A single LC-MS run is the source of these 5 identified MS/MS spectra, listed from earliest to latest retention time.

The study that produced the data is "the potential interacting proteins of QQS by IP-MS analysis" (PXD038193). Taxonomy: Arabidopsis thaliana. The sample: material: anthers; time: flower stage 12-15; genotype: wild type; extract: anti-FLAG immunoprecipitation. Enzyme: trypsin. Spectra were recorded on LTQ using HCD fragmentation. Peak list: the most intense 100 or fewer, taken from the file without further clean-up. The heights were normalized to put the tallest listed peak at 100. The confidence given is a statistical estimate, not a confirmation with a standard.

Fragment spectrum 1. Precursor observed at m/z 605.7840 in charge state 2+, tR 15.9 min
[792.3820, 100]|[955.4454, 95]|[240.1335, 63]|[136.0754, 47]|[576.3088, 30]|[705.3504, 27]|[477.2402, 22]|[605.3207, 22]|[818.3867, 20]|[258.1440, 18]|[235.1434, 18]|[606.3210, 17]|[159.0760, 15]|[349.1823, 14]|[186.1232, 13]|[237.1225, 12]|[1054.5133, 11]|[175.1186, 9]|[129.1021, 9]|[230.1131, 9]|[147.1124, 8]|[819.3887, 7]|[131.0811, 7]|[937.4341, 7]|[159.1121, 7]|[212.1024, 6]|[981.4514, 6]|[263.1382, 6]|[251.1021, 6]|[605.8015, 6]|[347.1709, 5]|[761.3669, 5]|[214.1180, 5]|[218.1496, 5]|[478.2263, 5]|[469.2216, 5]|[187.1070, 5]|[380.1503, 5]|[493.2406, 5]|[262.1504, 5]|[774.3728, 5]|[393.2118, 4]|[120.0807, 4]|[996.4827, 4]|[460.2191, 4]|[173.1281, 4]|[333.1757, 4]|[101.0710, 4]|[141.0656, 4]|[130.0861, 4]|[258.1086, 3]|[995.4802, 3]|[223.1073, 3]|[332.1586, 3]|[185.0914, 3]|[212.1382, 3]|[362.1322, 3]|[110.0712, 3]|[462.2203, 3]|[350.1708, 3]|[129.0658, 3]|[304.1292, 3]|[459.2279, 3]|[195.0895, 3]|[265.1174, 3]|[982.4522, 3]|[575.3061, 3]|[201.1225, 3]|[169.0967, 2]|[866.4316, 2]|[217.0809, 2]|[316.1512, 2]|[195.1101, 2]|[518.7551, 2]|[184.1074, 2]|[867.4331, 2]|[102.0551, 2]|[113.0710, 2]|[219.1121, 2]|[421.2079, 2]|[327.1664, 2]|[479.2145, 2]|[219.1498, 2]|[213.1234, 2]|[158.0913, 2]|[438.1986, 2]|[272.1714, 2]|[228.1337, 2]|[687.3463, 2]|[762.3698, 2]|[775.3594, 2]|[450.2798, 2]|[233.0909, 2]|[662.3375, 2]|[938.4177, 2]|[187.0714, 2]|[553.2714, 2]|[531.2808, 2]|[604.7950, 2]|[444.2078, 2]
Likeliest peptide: GATYGGELEDAK, 0.99
Modified residues: none
Elemental formula: C51H79N13O21
Measured neutral mass: 1209.553 Da
Ions assigned:
ion	m/z
y(1)	147.1124
y(2)	218.1496
y(3)	333.1757
y(4)	462.2203
y(5)	575.3061
y(7)	761.3669
y(8)	818.3867
y(9)	981.4514
b(2)	129.0658
b(3)	230.1131
y(1)-H2O	129.1021
y(1)-NH3	130.0861
y(2)-NH3	201.1225
y(3)-NH3	316.1512
y(4)-H2O	444.2078
b(3)-H2O	212.1024
a(2)	101.0710
immonium E	102.0551
immonium Y	136.0754
y(7) isotope	762.3698
y(8) isotope	819.3887
y(9) isotope	982.4522

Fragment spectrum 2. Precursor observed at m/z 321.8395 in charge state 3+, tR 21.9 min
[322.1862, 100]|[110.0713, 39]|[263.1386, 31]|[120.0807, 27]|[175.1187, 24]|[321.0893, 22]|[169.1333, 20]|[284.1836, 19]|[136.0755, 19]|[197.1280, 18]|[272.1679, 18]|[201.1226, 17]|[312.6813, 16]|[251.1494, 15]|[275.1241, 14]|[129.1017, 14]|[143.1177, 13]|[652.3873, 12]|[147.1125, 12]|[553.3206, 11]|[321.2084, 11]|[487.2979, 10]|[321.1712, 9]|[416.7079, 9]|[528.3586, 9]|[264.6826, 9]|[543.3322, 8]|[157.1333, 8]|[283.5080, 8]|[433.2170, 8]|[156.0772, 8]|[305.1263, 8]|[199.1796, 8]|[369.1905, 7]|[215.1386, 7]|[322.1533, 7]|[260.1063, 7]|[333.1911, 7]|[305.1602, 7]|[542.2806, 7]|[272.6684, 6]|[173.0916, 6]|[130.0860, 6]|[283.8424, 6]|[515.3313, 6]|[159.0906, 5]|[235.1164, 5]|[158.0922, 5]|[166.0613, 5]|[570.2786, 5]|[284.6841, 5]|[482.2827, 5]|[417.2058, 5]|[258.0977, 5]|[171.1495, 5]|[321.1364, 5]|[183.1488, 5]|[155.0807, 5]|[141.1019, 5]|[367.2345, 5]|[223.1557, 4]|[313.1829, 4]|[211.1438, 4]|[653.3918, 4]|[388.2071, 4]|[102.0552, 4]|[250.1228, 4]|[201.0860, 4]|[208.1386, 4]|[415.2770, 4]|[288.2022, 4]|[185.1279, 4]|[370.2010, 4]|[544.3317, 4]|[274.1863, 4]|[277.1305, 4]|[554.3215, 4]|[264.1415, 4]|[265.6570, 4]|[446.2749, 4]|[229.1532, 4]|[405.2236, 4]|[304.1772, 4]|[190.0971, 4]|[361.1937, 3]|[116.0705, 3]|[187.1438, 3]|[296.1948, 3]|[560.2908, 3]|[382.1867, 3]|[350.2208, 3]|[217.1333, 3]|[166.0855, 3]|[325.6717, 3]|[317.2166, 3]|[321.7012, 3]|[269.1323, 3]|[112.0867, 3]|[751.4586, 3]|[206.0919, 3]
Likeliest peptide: LEALHHPF, 0.85; alternatively another sequence or form, 0.15
Modified residues: none
Elemental formula: C46H66N12O11
Measured neutral mass: 962.497 Da
Ions assigned:
ion	m/z
y(1)	166.0855
y(2)	263.1386
y(4)^2+	269.1323
y(5)^2+	325.6717
y(6)^2+	361.1937
y(3)-H2O	382.1867
y(7)-H2O^2+	416.7079
a(2)	215.1386
immonium E	102.0552
immonium H	110.0713
immonium F	120.0807
y(2) isotope	264.1415
y(7)-H2O^2+ isotope	417.2058

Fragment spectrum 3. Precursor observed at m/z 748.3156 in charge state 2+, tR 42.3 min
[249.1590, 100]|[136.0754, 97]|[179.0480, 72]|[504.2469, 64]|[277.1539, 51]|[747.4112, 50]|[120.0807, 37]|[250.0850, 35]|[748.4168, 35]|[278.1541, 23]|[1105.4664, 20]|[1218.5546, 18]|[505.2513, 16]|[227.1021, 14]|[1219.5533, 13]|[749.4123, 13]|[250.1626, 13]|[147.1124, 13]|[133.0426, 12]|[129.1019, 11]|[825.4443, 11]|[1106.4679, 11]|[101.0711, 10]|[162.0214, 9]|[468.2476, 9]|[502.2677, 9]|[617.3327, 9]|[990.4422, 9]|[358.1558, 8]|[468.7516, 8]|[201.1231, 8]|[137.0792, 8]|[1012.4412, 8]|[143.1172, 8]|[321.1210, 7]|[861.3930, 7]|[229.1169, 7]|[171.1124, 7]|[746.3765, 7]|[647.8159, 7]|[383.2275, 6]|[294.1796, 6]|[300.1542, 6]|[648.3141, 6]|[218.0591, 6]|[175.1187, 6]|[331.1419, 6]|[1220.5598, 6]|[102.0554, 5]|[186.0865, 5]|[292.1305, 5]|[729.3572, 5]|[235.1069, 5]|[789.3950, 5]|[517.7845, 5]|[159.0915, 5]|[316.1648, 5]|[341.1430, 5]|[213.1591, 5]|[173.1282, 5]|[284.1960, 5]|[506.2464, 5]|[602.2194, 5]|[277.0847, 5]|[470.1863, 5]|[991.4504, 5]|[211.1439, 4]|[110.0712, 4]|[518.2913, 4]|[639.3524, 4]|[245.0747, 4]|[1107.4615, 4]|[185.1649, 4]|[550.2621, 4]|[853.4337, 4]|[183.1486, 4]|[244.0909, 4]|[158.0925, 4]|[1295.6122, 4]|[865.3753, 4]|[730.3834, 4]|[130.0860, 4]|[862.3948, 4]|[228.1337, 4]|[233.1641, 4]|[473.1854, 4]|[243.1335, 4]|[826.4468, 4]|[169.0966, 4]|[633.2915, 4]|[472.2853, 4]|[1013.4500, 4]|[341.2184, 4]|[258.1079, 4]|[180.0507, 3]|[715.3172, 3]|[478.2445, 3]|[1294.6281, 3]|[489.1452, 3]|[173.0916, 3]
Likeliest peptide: GIEM[+15.9949]YSPAFYAAC[+57.0215], 0.98
Modified residues: oxidation on M4 and carbamidomethylation on C13
Elemental formula: C67H94N14O21S2
Measured neutral mass: 1494.617 Da
Ions assigned:
ion	m/z
y(1)	179.0480
y(2)	250.0850
y(3)	321.1210
b(2)	171.1124
b(3)	300.1542
b(8)	865.3753
b(9)	1012.4412
a(2)	143.1172
int PAF	316.1648
int PAFYA	550.2621
immonium E	102.0554
immonium F	120.0807
immonium C(cam)	133.0426
immonium Y	136.0754
immonium Y isotope	137.0792
y(1) isotope	180.0507
b(9) isotope	1013.4500

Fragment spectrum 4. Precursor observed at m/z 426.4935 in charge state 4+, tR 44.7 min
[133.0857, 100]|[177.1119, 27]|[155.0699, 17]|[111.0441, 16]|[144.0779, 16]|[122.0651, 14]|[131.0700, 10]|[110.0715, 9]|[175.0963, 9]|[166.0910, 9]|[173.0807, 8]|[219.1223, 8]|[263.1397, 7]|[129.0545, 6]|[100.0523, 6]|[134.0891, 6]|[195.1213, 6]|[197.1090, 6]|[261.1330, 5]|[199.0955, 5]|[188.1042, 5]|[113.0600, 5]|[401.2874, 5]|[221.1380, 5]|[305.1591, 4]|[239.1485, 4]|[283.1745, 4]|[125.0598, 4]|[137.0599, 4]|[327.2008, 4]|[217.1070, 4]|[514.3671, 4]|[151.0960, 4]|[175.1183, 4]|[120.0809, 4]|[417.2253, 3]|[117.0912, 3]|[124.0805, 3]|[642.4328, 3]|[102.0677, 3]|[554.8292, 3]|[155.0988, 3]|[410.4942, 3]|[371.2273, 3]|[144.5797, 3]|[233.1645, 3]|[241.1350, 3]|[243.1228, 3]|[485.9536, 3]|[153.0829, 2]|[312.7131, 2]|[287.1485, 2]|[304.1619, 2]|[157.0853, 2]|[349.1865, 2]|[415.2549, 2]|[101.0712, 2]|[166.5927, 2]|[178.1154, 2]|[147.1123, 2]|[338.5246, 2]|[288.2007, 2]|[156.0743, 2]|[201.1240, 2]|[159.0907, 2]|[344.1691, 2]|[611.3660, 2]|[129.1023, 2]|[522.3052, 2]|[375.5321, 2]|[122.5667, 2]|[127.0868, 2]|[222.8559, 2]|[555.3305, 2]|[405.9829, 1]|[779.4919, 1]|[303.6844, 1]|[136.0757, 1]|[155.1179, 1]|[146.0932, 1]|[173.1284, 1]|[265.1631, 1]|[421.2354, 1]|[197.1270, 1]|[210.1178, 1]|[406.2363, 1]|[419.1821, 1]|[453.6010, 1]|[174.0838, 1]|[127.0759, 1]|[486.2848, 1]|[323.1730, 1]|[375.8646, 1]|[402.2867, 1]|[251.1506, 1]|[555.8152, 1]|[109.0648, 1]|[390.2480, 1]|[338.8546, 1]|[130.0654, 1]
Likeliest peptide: M[+15.9949]VPHLDLTHQILLR picked at isotope +1, 0.90
Modified residues: oxidation on M1
Elemental formula: C76H128N22O20S
Measured neutral mass: 1701.945 Da (M+1 peak)
Ions assigned:
ion	m/z
y(1)	175.1183
y(2)	288.2007
y(3)	401.2874
y(4)	514.3671
y(5)	642.4328
y(6)	779.4919
y(6)^2+	390.2480
y(9)^2+	554.8292
y(10)^2+	611.3660
y(11)^3+	453.6010
y(12)^3+	485.9536
b(3)	344.1691
b(4)-CH4SO	417.2253
immonium Q	101.0712
immonium H	110.0715
y(3) isotope	402.2867
y(12)^3+ isotope	486.2848
y(9)^2+ isotope	555.3305

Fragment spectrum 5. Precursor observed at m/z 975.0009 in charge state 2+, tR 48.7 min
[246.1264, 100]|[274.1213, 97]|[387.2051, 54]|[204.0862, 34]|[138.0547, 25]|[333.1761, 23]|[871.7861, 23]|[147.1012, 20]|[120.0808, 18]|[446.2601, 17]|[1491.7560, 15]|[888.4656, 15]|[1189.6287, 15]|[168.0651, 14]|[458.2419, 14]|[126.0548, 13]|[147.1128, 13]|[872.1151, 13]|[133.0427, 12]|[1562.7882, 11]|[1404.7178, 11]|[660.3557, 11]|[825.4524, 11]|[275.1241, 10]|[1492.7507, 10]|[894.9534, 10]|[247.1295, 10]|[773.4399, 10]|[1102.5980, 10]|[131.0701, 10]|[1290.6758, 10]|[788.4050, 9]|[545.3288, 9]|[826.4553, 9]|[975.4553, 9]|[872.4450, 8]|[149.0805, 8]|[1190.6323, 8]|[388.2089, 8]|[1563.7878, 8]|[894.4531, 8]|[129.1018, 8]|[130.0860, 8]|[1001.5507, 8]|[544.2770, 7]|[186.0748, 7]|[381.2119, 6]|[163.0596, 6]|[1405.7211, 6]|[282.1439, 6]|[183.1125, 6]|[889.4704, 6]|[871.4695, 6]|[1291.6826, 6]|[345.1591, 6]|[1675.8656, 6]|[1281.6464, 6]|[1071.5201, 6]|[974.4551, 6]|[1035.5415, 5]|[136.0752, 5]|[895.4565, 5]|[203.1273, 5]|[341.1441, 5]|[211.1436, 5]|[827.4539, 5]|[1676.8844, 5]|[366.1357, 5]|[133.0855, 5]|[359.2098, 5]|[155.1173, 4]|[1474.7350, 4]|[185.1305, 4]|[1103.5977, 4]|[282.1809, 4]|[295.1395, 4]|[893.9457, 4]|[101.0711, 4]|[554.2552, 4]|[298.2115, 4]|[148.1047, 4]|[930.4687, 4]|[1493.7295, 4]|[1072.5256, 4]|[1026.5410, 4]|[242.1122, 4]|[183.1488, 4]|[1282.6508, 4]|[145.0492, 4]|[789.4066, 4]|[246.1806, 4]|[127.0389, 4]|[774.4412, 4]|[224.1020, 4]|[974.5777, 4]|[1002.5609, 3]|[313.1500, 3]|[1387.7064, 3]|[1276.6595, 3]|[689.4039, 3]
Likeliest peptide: C[+57.0215]ILASNTSTIDLDVIGEK, 0.99
Modified residues: carbamidomethylation on C1
Elemental formula: C82H141N21O31S
Measured neutral mass: 1947.987 Da
Ions assigned:
ion	m/z
y(1)	147.1128
y(3)	333.1761
y(4)	446.2601
y(5)	545.3288
y(6)	660.3557
y(7)	773.4399
y(8)	888.4656
y(9)	1001.5507
y(10)	1102.5980
y(11)	1189.6287
y(12)	1290.6758
y(13)	1404.7178
y(14)	1491.7560
y(15)	1562.7882
y(16)	1675.8656
b(2)	274.1213
b(3)	387.2051
b(4)	458.2419
y(1)-H2O	129.1018
y(1)-NH3	130.0860
y(14)-NH3	1474.7350
a(1)	133.0427
a(2)	246.1264
a(3)	359.2098
int ILA	298.2115
a(2) isotope	247.1295
b(2) isotope	275.1241
b(3) isotope	388.2089
y(7) isotope	774.4412
y(8) isotope	889.4704
y(9) isotope	1002.5609
y(10) isotope	1103.5977
y(11) isotope	1190.6323
y(12) isotope	1291.6826
y(13) isotope	1405.7211
y(14) isotope	1492.7507
y(15) isotope	1563.7878